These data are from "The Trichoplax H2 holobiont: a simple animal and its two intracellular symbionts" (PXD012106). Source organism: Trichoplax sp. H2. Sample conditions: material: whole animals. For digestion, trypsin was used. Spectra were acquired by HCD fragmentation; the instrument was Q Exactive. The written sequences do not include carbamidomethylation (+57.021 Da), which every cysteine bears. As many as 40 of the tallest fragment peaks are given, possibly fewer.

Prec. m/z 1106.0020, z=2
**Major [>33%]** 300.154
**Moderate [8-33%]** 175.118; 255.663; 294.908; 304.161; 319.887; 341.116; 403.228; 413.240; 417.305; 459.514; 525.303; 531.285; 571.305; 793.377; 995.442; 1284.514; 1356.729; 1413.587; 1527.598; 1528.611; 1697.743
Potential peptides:
1) DAIITGLNECESDFDQVER (99%)
Molecular formula: C91H143N25O37S
Calculated mass: 2209.9797 Da
Precursor error: +4.4 ppm
Observed mass: 2209.989 Da
Residues the ladder does not order: D1-I3, T5-G6, N8-E9, C10-E11, S12-D13, F14-D15
Ion assignments: {"y1": 175.118, "b3": 300.154, "y2": 304.161, "y3": 403.228, "b4": 413.240, "y4": 531.285, "b6": 571.305, "y6": 793.377, "y8": 995.442, "y10": 1284.514, "y12": 1527.598, "y12 iso1": 1528.611}